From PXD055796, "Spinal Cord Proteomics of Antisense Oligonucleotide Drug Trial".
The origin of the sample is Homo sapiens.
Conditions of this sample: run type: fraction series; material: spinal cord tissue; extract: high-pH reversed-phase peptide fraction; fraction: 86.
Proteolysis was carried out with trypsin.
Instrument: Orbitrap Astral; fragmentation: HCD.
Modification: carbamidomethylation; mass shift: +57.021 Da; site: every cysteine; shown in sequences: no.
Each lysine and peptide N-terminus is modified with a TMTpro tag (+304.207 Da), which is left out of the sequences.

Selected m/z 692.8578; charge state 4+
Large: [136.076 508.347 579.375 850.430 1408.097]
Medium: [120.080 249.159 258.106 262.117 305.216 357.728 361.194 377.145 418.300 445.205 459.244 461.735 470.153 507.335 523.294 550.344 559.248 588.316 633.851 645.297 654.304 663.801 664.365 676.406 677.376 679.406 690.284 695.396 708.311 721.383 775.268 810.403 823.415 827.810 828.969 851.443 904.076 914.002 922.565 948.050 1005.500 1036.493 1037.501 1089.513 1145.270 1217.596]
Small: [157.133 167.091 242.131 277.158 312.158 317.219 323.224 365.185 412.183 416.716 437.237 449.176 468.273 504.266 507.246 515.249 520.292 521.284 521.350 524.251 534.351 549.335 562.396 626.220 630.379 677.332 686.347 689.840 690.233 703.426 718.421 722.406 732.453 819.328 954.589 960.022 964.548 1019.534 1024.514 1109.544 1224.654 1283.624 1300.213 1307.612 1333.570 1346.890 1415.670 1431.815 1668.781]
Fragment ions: y2 (508.347), y3 (579.375), y6 (954.589), y11²⁺ (722.406), y17²⁺ (1024.514), b1 (418.300), b2 (549.335), b3 (664.365), b4 (721.383), b5 (850.430), b7 (1036.493), b8-H2O (1089.513), a2 (521.350), GEA internal (258.106), GGF internal (262.117), DGGF internal (377.145), F immonium (120.080), Y immonium (136.076)
Peptide: IMN[+0.9840]GEADAMSLDGGFVYIAGK
Estimated confidence: confident, 99%
Elemental formula: C110[13C]14H196N24[15N]4O38S2; Mass error: -1.3 ppm; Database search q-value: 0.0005; From protein: Serotransferrin (TF, P02787); Residues: 400-420; Taxon: Homo sapiens